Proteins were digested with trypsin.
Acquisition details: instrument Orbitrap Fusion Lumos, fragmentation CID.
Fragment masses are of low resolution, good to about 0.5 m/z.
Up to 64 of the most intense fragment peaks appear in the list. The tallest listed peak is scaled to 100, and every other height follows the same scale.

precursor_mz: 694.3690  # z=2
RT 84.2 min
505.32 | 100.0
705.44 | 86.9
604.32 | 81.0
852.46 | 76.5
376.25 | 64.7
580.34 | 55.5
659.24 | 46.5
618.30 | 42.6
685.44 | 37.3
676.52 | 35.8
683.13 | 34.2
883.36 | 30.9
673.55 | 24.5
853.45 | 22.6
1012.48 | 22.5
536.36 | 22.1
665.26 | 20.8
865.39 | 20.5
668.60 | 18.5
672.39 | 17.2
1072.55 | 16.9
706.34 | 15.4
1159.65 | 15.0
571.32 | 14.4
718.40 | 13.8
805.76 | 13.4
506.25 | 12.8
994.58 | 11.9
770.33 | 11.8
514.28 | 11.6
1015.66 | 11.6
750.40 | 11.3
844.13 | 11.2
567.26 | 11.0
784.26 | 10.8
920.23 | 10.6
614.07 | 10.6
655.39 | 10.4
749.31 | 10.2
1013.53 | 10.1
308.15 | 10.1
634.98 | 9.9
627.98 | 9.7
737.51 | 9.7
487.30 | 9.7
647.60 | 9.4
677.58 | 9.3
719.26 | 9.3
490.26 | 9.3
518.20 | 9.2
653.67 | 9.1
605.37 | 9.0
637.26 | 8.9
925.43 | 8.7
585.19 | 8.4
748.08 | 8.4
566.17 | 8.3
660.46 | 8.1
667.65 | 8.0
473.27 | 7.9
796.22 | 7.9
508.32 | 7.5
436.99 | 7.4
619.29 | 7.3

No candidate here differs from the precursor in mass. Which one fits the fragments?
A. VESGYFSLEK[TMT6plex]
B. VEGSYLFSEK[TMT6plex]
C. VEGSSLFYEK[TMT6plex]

VESGYFSLEK[TMT6plex], labeled A. b and y ions with a match: 15 for A, 11 for B and 9 for C.

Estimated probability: 0.99
Marked peaks: y1 = 376.25; y2-H2O = 487.30; y2 = 505.32; y2 13C = 506.25; b5-H2O = 518.20; y8^2+ = 580.34; y3 = 618.30; y3 13C = 619.29; b6-H2O = 665.26; b6 = 683.13; p-H2O^2+ = 685.44; y4 = 705.44; y4 13C = 706.34; b7 = 770.33; y5 = 852.46; y5 13C = 853.45; b8-H2O = 865.39; b8 = 883.36; b9 = 1012.48; b9 13C = 1013.53; y6 = 1015.66; y7 = 1072.55; y8 = 1159.65